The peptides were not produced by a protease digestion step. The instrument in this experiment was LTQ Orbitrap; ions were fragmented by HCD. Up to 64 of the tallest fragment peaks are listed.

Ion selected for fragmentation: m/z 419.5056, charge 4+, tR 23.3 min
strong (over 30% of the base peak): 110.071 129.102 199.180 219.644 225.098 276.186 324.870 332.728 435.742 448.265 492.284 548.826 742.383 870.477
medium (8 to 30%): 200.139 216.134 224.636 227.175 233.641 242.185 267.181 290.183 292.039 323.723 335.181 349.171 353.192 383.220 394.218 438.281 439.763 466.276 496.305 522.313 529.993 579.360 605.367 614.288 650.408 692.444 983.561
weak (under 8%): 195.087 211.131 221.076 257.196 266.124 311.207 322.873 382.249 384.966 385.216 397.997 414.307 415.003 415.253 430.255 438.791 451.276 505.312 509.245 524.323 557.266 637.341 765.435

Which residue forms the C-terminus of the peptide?
Serine (S)

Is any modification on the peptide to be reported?
Modifications to report: none.

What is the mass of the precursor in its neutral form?
A neutral mass of 1673.993 Da follows from (m/z − 1.00728) × 4.

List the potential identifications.
- HSKIIIIKKGHAKDS: confident, 99%

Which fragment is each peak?
492.284	y(9)^2
110.071	immonium H
199.180	II-CO internal
548.826	y(10)^2
742.383	y(7)
435.742	y(8)^2
225.098	b(2)
448.265	b(4)-H2O
870.477	y(8)
466.276	b(4)
579.360	b(5)
353.192	b(3)
614.288	y(6)
227.175	II internal
224.636	b(4)-H2O^2
335.181	b(3)-H2O
290.183	b(5)^2
349.171	y(3)
605.367	y(11)^2
216.134	SK internal
242.185	KI internal
438.281	a(4)
233.641	b(4)^2
394.218	KGHA internal
200.139	AK internal
692.444	b(6)
983.561	y(9)
221.076	y(2)
195.087	GH internal
451.276	KKGH internal
266.124	GHA internal
557.266	y(5)
415.003	p-H2O^4
257.196	KK internal
415.253	p-NH3^4

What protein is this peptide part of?
Insulin-like growth factor-binding protein 3 (IGFBP3, P17936), residues 169 to 183.